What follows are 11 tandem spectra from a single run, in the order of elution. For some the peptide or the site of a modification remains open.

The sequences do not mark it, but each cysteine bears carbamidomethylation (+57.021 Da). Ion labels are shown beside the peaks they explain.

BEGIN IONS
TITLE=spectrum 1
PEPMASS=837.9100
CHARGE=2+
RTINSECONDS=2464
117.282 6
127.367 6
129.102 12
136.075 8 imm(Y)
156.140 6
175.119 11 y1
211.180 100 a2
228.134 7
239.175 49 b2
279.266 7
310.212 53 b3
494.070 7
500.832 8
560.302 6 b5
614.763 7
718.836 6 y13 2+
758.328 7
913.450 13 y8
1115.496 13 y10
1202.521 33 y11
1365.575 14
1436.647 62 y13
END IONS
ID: (+26.02)-LVAYSSDQAHSSVER (prob. 35%)
Neutral mass: 1673.805 Da

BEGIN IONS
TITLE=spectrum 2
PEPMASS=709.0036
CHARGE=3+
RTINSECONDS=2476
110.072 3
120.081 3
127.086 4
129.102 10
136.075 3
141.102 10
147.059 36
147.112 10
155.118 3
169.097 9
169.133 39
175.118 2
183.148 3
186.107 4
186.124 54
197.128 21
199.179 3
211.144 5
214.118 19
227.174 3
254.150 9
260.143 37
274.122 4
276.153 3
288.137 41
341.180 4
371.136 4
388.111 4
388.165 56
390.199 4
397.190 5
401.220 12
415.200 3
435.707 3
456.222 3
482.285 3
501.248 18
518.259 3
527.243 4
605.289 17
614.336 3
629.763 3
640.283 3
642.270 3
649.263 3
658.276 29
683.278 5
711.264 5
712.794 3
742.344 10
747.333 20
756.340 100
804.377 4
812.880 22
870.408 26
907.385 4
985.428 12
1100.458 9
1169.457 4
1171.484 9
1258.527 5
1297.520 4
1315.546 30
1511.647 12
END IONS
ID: none found
Neutral mass: 2123.989 Da

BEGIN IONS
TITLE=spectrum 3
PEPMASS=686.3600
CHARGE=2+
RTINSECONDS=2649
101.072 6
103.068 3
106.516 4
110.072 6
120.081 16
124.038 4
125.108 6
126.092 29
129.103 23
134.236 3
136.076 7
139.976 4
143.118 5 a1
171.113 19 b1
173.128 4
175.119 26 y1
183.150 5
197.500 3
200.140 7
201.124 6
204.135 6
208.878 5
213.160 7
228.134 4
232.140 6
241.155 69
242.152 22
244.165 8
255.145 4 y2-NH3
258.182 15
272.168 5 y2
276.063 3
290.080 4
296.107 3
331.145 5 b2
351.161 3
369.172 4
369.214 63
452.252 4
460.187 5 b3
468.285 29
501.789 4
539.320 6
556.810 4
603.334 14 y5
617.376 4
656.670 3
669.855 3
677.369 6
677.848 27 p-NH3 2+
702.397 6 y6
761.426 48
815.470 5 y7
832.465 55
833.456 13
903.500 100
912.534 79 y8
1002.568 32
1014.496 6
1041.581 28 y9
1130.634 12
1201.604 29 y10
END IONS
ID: (+42.01)-KCEPIVMTVPR (prob. 85%); alternatively K(+42.01)CEPIVMTVPR (prob. 5%)
Localization is not certain.
Elemental formula: C59H102N16O17S2
Monoisotopic mass: 1370.7050 Da
Backbone bonds with an ion: 8 of 10
Protein match: Coronin-1B (CORO1B, Q9BR76)
Taxon: Homo sapiens
Neutral mass: 1370.705 Da

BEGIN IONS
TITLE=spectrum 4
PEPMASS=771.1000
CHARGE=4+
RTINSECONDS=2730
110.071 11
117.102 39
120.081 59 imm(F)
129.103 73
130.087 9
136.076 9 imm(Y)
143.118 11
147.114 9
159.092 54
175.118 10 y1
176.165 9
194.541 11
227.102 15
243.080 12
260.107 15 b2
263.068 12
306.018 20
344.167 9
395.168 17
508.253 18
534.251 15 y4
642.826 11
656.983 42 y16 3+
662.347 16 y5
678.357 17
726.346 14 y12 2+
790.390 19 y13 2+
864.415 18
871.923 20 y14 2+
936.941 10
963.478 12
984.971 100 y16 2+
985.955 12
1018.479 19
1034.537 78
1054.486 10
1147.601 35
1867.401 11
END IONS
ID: VCM(+15.99)DLNDTFPEYKETTEESIKETER at M+1 (prob. 80%); alternatively VCM(+15.99)DLN(+0.98)DTFPEYKETTEESIKETER (prob. 10%)
The 1 Da shift has two readings: isotope or deamidation.
Protein match: Guanine deaminase (GDA, Q9Y2T3)
Taxon: Homo sapiens
Neutral mass: 3080.371 Da (M+1 peak)

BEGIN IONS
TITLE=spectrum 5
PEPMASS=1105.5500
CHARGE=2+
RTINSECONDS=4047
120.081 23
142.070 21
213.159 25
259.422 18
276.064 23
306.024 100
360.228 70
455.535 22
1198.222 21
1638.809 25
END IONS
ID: unknown
Neutral mass: 2209.085 Da

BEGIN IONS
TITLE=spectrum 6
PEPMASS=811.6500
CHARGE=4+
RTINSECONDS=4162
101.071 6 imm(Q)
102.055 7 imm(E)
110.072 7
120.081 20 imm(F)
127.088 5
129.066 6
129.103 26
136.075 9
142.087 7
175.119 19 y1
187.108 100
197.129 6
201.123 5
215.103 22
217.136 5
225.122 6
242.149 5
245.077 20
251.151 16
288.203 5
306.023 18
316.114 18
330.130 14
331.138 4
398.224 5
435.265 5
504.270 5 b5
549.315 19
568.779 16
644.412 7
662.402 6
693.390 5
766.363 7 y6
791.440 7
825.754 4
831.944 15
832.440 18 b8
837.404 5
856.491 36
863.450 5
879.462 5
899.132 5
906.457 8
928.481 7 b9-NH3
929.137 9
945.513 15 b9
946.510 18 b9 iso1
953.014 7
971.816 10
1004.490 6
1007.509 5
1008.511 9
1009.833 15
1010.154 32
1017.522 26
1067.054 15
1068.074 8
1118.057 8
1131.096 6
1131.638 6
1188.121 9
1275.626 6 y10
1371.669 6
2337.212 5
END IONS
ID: TTLSTAKELNMPFSGGQDSFSKFTMEMVR at M+3 (prob. 50%); alternatively TTLSTAKELN(+0.98)MPFSGGQDSFSKFTMEMVR at M+2 (prob. 5%)
The 1 Da shift has two readings: isotope or deamidation.
Neutral mass: 3242.571 Da (M+3 peak)

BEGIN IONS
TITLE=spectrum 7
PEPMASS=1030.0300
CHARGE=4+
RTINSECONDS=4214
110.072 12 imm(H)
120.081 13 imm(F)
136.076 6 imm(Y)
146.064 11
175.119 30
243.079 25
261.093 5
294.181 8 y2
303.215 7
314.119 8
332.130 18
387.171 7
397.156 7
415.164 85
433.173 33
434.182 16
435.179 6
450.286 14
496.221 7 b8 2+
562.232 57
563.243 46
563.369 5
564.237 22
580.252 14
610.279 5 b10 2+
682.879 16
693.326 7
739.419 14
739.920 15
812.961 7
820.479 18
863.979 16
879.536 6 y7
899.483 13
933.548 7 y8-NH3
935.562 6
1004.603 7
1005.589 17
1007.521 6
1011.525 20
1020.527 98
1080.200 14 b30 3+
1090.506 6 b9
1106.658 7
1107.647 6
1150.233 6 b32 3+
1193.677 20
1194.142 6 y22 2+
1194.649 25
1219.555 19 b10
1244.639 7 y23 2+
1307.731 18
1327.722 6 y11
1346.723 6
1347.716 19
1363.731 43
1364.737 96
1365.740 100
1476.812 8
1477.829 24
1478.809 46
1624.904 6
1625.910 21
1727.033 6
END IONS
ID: (+42.01)-VM(+15.99)DRPGNYVEPTIVTGLGHDASIAHTETFAPILYVFK (prob. 25%); alternatively (+42.01)-VMDRP(+15.99)GNYVEPTIVTGLGHDASIAHTETFAPILYVFK (prob. 10%)
Localization is not certain.
Neutral mass: 4116.091 Da

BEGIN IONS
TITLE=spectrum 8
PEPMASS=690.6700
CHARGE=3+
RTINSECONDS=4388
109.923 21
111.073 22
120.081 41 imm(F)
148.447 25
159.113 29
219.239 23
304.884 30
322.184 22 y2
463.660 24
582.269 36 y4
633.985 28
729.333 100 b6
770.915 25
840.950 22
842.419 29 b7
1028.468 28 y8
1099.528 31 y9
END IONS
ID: DKEQDLLQAGELFMEFR at M+1 (prob. 75%); alternatively DKEQDLLQ(+0.98)AGELFMEFR (prob. 10%); alternatively DKEQ(+0.98)DLLQAGELFMEFR (prob. 5%)
The 1 Da shift has two readings: isotope or deamidation.
Protein match: 7-alpha-hydroxycholest-4-en-3-one 12-alpha-hydroxylase (CYP8B1, Q9UNU6)
Taxon: Homo sapiens
Neutral mass: 2068.988 Da (M+1 peak)

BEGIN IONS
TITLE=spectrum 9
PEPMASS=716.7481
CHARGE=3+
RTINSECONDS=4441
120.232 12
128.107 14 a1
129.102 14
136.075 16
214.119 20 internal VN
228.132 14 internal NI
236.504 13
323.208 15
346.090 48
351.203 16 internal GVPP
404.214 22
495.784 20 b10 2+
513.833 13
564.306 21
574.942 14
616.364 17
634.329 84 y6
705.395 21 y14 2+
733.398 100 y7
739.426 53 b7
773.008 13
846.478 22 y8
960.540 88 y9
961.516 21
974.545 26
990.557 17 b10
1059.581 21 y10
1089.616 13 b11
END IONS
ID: (+42.01)-LLDKAGVPPGVVNIVFGTGPR (prob. 40%)
Neutral mass: 2147.222 Da

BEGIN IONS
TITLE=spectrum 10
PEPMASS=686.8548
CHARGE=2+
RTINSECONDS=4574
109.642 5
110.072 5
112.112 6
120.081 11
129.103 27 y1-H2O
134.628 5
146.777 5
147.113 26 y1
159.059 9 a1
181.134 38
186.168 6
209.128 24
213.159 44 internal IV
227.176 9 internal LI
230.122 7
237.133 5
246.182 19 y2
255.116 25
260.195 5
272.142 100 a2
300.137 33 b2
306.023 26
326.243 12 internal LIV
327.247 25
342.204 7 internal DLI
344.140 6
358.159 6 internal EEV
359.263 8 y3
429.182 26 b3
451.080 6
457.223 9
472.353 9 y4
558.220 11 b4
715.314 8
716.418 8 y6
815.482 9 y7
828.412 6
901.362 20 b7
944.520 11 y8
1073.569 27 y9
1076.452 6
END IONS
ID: (+26.02)-CLEEVEDLIVK (prob. 85%)
Monoisotopic mass: 1371.6956 Da
Backbone bonds with an ion: 8 of 10
Protein match: 4-aminobutyrate aminotransferase, mitochondrial (ABAT, P80404)
Taxon: Homo sapiens
Neutral mass: 1371.695 Da

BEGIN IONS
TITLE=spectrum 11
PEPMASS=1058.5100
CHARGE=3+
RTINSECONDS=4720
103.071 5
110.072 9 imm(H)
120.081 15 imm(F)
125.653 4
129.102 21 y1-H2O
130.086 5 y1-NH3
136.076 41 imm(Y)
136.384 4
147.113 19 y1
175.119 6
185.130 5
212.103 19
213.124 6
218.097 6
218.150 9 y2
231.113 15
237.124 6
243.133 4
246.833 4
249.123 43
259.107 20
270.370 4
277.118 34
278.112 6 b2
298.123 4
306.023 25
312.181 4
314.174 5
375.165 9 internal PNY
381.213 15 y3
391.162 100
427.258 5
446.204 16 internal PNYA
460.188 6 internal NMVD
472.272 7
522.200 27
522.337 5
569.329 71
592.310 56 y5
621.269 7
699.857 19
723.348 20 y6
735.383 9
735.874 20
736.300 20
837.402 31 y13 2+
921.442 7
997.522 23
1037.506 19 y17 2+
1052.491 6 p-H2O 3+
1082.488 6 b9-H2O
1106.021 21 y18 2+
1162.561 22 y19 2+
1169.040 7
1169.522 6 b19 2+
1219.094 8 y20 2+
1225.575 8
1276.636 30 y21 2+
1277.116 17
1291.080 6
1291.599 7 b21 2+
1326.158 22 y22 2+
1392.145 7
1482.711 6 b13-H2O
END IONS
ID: (+43.01)-AYNMVDIIHSVVDEREFFEIMPNYAK (prob. 55%)
Neutral mass: 3172.508 Da

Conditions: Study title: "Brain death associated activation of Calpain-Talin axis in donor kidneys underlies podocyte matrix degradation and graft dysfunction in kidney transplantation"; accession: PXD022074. Material from Homo sapiens was analysed. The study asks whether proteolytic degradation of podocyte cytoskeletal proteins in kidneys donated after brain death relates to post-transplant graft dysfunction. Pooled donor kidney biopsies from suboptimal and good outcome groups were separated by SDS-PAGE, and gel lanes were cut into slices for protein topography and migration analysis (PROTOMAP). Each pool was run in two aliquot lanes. Conditions of this sample: run type: fraction series; material: kidney cortex biopsy, pooled; fraction: gel slice 13. Proteins were subjected to digestion with trypsin. Source instrument: Q Exactive HF.